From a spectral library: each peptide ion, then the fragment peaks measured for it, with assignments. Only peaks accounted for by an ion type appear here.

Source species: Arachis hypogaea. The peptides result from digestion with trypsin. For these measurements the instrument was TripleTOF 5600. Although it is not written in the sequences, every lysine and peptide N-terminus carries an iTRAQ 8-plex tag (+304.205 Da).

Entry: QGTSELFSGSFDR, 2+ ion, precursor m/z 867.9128
<pre>
ion at 405.278, 18 a1
ion at 433.273, 73 b1
ion at 490.285, 22 b2
ion at 581.260, 18 y5
ion at 920.507, 33 b6
ion at 928.453, 45 y8
ion at 1067.571, 23 b7
ion at 1144.530, 24 y10
ion at 1284.607, 18 y12-H2O
ion at 1302.611, 100 y12
</pre>
Certainty: confident, 99%

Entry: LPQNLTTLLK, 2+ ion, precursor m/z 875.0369
<pre>
ion at 305.209, 15 cleaved tag
ion at 390.300, 9 a1
ion at 418.296, 100 b1
ion at 451.316, 38 y1
ion at 564.395, 11 y2
ion at 677.483, 7 y3
ion at 879.579, 8 y5
ion at 1106.706, 5 y7
ion at 1331.825, 21 y9
</pre>
Certainty: confident, 99%